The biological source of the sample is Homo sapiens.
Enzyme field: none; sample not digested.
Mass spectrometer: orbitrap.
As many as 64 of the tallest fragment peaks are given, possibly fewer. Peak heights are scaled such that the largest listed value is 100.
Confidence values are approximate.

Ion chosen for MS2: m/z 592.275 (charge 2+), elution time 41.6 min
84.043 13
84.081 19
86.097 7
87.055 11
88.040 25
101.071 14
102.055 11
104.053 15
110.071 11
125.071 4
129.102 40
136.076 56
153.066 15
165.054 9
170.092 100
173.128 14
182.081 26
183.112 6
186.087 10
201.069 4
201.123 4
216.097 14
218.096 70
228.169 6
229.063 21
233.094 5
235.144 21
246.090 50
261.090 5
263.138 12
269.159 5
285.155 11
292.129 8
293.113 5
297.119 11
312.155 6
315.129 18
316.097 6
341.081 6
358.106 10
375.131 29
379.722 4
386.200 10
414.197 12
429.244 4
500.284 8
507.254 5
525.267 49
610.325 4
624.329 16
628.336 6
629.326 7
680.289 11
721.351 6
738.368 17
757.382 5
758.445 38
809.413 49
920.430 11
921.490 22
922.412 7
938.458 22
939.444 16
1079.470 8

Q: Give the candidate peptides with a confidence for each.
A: {"NMEANVKSQY": "almost certain"}

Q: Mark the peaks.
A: 84.043 = Imm-E-H2O, 84.081 = Imm-K-NH3, 87.055 = a1, 101.071 = Imm-Q, 102.055 = Imm-E, 104.053 = Imm-M, 136.076 = Imm-Y, 182.081 = y1, 186.087 = int. AN, 216.097 = int. SQ, 218.096 = a2, 228.169 = int. VK, 229.063 = b2-NH3, 233.094 = int. ME-CO, 246.090 = b2, 261.090 = int. ME, 285.155 = int. ANV, 292.129 = y2-H2O, 293.113 = y2-NH3, 297.119 = int. EAN-H2O, 315.129 = int. EAN, 358.106 = b3-NH3, 375.131 = b3, 414.197 = int. EANV, 429.244 = int. NVKS, 507.254 = y4-H2O, 525.267 = y4, 624.329 = y5, 721.351 = y6-NH3, 738.368 = y6, 809.413 = y7, 920.430 = y8-H2O, 938.458 = y8

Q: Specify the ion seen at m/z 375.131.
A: Ion: b3. m/z: 375.131. Corresponds to the first 3 residues (NME), charge 1+.